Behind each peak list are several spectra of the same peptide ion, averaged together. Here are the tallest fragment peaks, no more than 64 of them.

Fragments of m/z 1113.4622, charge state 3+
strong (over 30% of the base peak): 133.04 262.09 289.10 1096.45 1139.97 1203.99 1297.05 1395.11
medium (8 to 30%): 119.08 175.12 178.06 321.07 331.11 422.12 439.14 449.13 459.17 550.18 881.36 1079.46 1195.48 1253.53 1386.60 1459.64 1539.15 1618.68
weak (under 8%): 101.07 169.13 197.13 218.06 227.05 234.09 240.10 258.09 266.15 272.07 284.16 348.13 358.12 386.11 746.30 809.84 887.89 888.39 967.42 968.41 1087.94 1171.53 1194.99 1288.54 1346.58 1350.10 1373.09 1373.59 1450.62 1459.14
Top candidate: TC[Carbamidomethyl]C[Carbamidomethyl]QPVSVQSPC[Carbamidomethyl]C[Carbamidomethyl]RPPC[Carbamidomethyl]GQPTPC[Carbamidomethyl]STTC[Carbamidomethyl]R (very strong)
Calculated monoisotopic mass: 3337.3647 Da
Bonds covered: 14 of 27
Order not fixed by the main ion series: T1-C2, P11-C13, P15-Q19, P20-T21, P22-C27
Identified fragments:
175.12 → y1
881.36 → y7
1079.46 → y9
1618.68 → y14
809.84 → y14++
887.89 → y15++
1096.45 → y18++
1139.97 → y19++
1203.99 → y20++
1253.53 → y21++
1297.05 → y22++
1346.58 → y23++
1395.11 → y24++
1459.14 → y25++
1539.15 → y26++
262.09 → b2
422.12 → b3
550.18 → b4
746.30 → b6
1087.94 → y18-NH3++
1194.99 → y20-H2O++
1195.48 → y20-NH3++
1288.54 → y22-NH3++
1450.62 → y25-NH3++
234.09 → a2
169.13 → PV-CO internal
197.13 → PV internal
218.06 → C[Carbamidomethyl]G internal
258.09 → PC[Carbamidomethyl] internal
266.15 → PVS-H2O internal
284.16 → PVS internal
289.10 → C[Carbamidomethyl]Q internal
321.07 → C[Carbamidomethyl]C[Carbamidomethyl] internal
449.13 → C[Carbamidomethyl]C[Carbamidomethyl]Q internal
101.07 → imm Q
133.04 → imm C(cam)
888.39 → y15++ isotope
1459.64 → y25++ isotope

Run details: The sample was obtained from Homo sapiens. Frag. method: HCD.